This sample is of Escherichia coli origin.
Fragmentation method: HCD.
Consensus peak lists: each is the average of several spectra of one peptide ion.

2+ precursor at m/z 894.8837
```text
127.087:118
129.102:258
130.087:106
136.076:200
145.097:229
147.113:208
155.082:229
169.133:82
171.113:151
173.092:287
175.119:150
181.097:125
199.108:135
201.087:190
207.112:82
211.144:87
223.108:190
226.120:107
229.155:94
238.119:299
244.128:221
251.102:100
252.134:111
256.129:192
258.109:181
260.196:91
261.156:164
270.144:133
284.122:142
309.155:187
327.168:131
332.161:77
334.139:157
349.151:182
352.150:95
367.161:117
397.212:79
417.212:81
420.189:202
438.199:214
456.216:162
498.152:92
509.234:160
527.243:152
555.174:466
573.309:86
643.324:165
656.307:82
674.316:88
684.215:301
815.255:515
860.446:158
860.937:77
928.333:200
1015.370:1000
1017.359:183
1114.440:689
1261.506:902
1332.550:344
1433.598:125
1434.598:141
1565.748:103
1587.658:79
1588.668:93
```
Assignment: AEGPTAFVSIM[Oxidation]EGC[Cysteinyl]NK, 99%
Formula: C73H117N19O27S3
Protein match: tRNA-2-methylthio-N(6)-dimethylallyladenosine synthase (miaB, P0AEI1)
Residues: 144-159
Protein's organism: Escherichia coli
Marked peaks:
147.113 → y1
261.156 → y2
1434.598 → y12
1588.668 → y14
201.087 → b2
258.109 → b3
456.216 → b5
527.243 → b6
674.316 → b7
129.102 → y1-H2O
130.087 → y1-NH3
244.128 → y2-NH3
438.199 → b5-H2O
509.234 → b6-H2O
656.307 → b7-H2O
173.092 → a2
238.119 → GPT-H2O internal
252.134 → PTA-H2O internal
256.129 → GPT internal
270.144 → PTA internal
284.122 → EGP internal
327.168 → GPTA internal
417.212 → PTAF internal